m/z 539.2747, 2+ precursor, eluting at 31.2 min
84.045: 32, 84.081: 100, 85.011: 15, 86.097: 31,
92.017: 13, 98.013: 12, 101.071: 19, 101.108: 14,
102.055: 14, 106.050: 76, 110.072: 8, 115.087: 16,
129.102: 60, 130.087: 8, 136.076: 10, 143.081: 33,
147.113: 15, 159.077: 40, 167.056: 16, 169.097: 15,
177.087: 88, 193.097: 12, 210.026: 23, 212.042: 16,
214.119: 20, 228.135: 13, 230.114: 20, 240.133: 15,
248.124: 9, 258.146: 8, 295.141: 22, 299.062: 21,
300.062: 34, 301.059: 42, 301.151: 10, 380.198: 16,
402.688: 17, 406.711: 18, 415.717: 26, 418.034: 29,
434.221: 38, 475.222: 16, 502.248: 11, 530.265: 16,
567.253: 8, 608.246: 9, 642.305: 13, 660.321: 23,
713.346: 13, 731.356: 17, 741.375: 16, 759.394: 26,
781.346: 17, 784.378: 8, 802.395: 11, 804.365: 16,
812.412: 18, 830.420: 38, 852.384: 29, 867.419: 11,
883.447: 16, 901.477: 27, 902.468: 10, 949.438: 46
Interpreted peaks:
84.045 imm. E-H2O
84.081 imm. K-NH3
101.108 imm. K
102.055 a1
106.050 y1
159.077 y2-H2O
177.087 y2
214.119 internal AAA
230.114 y3-H2O
240.133 b2-H2O
248.124 y3
258.146 b2
295.141 b5 2+
301.151 y4-H2O
380.198 b7 2+
406.711 b8-H2O 2+
415.717 b8 2+
530.265 prec-H2O 2+
642.305 b6-H2O
660.321 b6
741.375 b7-H2O
759.394 b7
802.395 y9-H2O
812.412 b8-H2O
830.420 b8
883.447 b9-H2O
Assignment: EKTTEAVAAAS
Posterior probability: 99%
Residues the ladder does not order: E1-K2, T3-E5

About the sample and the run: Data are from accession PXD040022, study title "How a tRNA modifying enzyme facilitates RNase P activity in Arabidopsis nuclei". Material from Nicotiana benthamiana was analysed. The sample: material: leaves; extract: immunoprecipitation. Proteins were digested with trypsin. Analysis was carried out on Q Exactive.